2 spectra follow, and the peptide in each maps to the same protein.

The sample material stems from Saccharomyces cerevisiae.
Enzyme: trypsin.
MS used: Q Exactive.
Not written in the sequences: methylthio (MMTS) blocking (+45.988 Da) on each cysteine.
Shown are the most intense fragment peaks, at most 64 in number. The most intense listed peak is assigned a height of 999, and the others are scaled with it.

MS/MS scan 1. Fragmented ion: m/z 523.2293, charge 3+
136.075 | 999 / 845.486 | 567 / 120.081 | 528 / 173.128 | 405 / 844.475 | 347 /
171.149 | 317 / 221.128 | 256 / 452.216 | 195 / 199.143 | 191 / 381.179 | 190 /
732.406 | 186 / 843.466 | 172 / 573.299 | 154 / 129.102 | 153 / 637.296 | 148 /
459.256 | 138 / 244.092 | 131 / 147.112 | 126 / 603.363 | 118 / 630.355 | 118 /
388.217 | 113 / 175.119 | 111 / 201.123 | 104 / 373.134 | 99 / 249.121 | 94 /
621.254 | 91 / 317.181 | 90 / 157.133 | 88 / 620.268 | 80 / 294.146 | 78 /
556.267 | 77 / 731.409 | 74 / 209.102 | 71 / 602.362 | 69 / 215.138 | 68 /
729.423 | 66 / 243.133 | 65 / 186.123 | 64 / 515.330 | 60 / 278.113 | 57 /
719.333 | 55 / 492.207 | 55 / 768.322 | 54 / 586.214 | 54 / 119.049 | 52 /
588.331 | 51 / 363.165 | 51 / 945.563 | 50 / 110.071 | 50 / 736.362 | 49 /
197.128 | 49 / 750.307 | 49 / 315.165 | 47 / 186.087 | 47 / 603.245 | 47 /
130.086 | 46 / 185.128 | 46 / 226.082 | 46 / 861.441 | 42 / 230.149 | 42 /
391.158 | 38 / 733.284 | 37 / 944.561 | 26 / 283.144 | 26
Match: TFNEEFYNAASM(+15.99)K, probability 99%
Fragment assignments:
136.075 | 999 immonium Y / 845.486 | 567 n/a / 120.081 | 528 immonium F / 173.128 | 405 n/a / 844.475 | 347 n/a /
171.149 | 317 n/a / 221.128 | 256 a2 / 452.216 | 195 y4 / 199.143 | 191 n/a / 381.179 | 190 y3 /
732.406 | 186 n/a / 843.466 | 172 n/a / 573.299 | 154 y6-CH4SO / 129.102 | 153 y1-H2O / 637.296 | 148 y6 /
459.256 | 138 y5-CH4SO / 244.092 | 131 n/a / 147.112 | 126 y1 / 603.363 | 118 n/a / 630.355 | 118 n/a /
388.217 | 113 y4-CH4SO / 175.119 | 111 n/a / 201.123 | 104 n/a / 373.134 | 99 int NEE / 249.121 | 94 b2 /
621.254 | 91 b5 / 317.181 | 90 y3-CH4SO / 157.133 | 88 n/a / 620.268 | 80 y6-NH3 / 294.146 | 78 y2 /
556.267 | 77 n/a / 731.409 | 74 n/a / 209.102 | 71 n/a / 602.362 | 69 n/a / 215.138 | 68 n/a /
729.423 | 66 n/a / 243.133 | 65 n/a / 186.123 | 64 n/a / 515.330 | 60 n/a / 278.113 | 57 n/a /
719.333 | 55 n/a / 492.207 | 55 b4 / 768.322 | 54 b6 / 586.214 | 54 n/a / 119.049 | 52 n/a /
588.331 | 51 n/a / 363.165 | 51 b3 / 945.563 | 50 n/a / 110.071 | 50 n/a / 736.362 | 49 y7-CH4SO /
197.128 | 49 n/a / 750.307 | 49 b6-H2O / 315.165 | 47 n/a / 186.087 | 47 n/a / 603.245 | 47 b5-H2O /
130.086 | 46 y1-NH3 / 185.128 | 46 n/a / 226.082 | 46 n/a / 861.441 | 42 n/a / 230.149 | 42 y2-CH4SO /
391.158 | 38 int FNE / 733.284 | 37 n/a / 944.561 | 26 n/a / 283.144 | 26 n/a

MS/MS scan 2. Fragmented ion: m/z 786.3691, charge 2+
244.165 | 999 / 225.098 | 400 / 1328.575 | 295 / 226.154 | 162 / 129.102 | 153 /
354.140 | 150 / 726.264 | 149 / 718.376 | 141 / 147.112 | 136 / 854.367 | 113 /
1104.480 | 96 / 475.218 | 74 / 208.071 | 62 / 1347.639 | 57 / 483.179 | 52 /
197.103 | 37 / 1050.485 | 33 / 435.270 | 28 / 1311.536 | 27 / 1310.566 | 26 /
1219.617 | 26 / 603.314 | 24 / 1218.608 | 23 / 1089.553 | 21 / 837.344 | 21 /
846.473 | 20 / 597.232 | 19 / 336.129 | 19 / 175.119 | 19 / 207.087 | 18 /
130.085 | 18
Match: SHEENEKPVYDPK, probability 99%
Fragment assignments:
244.165 | 999 y2 / 225.098 | 400 b2 / 1328.575 | 295 b11 / 226.154 | 162 y2-H2O / 129.102 | 153 y1-H2O /
354.140 | 150 b3 / 726.264 | 149 b6 / 718.376 | 141 y6 / 147.112 | 136 y1 / 854.367 | 113 b7 /
1104.480 | 96 n/a / 475.218 | 74 int PVYD / 208.071 | 62 n/a / 1347.639 | 57 y11 / 483.179 | 52 b4 /
197.103 | 37 a2 / 1050.485 | 33 b9 / 435.270 | 28 n/a / 1311.536 | 27 b11-NH3 / 1310.566 | 26 b11-H2O /
1219.617 | 26 y10 isotope / 603.314 | 24 y5-H2O / 1218.608 | 23 y10 / 1089.553 | 21 y9 / 837.344 | 21 b7-NH3 /
846.473 | 20 y7 / 597.232 | 19 b5 / 336.129 | 19 b3-H2O / 175.119 | 19 n/a / 207.087 | 18 b2-H2O /
130.085 | 18 y1-NH3

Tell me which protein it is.
Protein ECM21 (ECM21, P38167).

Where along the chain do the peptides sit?
TFNEEFYNAASMK (362-374), SHEENEKPVYDPK (788-800).

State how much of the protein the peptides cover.
Covered residues: 26/1117 (2%).